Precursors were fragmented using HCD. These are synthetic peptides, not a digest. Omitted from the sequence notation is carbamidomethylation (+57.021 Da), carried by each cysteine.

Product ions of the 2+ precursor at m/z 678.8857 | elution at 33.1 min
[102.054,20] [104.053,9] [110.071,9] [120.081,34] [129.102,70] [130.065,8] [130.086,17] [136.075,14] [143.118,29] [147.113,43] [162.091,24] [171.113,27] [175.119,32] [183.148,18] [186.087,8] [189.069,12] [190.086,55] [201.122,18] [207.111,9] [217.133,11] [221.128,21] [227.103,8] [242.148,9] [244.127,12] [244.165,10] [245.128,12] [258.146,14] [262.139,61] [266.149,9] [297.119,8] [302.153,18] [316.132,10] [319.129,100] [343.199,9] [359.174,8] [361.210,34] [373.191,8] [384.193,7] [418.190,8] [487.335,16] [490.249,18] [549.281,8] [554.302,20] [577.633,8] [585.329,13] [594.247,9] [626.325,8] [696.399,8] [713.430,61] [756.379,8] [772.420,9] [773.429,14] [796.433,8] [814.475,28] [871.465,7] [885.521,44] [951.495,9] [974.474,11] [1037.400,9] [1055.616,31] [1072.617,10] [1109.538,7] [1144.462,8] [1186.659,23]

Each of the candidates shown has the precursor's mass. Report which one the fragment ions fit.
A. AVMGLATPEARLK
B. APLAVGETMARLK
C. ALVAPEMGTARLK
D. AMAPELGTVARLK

Result: A, AVMGLATPEARLK. Ion types: b and y; matched: 10 for A, 3 for B, 3 for C and 3 for D.

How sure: 99%
Fragment assignments:
  129.102 y1-H2O
  713.430 y6
  885.521 y8
  147.113 y1
  1055.616 y10
  143.118 a2
  814.475 y7
  171.113 b2
  1186.659 y11
  102.054 imm(E)
  302.153 b3
  130.086 y1-NH3
  487.335 y4
  343.199 internal-GLAT
  242.148 internal-GLA
  104.053 imm(M)
  373.191 internal-MGLA
  626.325 b7-H2O
  359.174 b4
  696.399 y6-NH3